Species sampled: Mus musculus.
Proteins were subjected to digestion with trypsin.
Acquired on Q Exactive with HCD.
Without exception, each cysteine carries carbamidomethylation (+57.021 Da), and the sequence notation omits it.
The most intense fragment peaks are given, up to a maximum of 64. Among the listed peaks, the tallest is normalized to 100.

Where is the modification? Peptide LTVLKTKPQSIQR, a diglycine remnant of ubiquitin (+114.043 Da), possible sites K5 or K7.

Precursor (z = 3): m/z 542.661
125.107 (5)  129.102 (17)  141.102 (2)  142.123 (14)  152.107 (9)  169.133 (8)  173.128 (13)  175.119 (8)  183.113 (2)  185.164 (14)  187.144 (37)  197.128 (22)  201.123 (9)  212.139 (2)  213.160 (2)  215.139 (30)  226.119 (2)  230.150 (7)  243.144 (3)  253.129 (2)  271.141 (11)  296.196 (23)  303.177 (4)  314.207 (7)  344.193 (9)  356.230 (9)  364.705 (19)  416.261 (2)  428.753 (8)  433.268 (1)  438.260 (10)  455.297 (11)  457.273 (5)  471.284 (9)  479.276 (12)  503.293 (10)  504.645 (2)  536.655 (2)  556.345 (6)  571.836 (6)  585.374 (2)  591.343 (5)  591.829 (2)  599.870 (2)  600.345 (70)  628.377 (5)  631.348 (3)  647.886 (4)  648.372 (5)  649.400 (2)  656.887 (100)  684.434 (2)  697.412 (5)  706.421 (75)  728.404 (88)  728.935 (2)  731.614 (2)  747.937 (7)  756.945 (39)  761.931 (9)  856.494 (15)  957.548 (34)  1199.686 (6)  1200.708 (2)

The peptide is LTVLK[+114.0429]TKPQSIQR; the site is K5. K5 fits y8++ at 479.276, y7 at 856.494 and y8 at 957.548; the alternative, K7, fails to.

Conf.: 99%
Fragment annotation:
  173.128 int. TV-CO
  175.119 y1
  183.113 int. TV-H2O
  185.164 int. VL-CO
  187.144 a2
  197.128 b2-H2O
  201.123 int. TV
  212.139 int. TK-H2O
  213.160 int. VL
  215.139 b2
  226.119 int. PQ
  230.150 int. TK
  243.144 y4-H2O++
  296.196 b3-H2O
  303.177 y2
  314.207 b3
  344.193 int. K[+114.0429]T
  356.230 int. LK[+114.0429]
  364.705 y6++
  416.261 y3
  428.753 y7++
  438.260 y10+++
  455.297 int. VLK[+114.0429]
  457.273 int. LK[+114.0429]T
  471.284 y11+++
  479.276 y8++
  503.293 y4
  536.655 precursor-H2O+++
  556.345 int. TVLK[+114.0429]
  585.374 int. LK[+114.0429]TK
  591.343 y9-H2O++
  591.829 y9-NH3++
  600.345 y9++
  631.348 y5
  647.886 y10-H2O++
  648.372 y10-NH3++
  656.887 y10++
  697.412 y11-H2O++
  706.421 y11++
  728.404 y6
  747.937 y12-H2O++
  756.945 y12++
  856.494 y7
  957.548 y8
  1199.686 y9